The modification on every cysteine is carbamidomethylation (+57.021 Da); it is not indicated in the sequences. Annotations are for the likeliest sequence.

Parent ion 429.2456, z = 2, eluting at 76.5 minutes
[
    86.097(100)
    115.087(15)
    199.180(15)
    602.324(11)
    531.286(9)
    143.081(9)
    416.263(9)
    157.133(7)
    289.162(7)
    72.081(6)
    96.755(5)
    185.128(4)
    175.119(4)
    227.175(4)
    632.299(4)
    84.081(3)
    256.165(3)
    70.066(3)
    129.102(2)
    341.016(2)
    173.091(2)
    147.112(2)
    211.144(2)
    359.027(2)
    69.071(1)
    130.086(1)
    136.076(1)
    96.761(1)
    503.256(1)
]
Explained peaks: 175.119 [y1], 416.263 [y3], 531.286 [y4], 602.324 [y5], 143.081 [b2], 256.165 [b3], 115.087 [a2], 157.133 [internal AI-CO], 185.128 [internal AI], 86.097 [L/I immonium]
Sequences that fit:
1. AAIADLQR	0.98
Modifications: none
Formula: C36H64N12O12
Cleavages seen: 5 of 7
Precursor neutral mass: 856.477 Da
Order not fixed by the main ion series: L6-Q7

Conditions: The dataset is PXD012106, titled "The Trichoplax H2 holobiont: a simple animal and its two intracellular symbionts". Biological source: Trichoplax sp. H2. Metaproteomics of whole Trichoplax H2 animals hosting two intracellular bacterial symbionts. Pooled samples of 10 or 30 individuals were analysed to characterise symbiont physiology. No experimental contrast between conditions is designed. Recorded for this sample: material: whole animals. Protein digestion was performed with trypsin. Mass spectrometer: Q Exactive. Fragmentation method: HCD.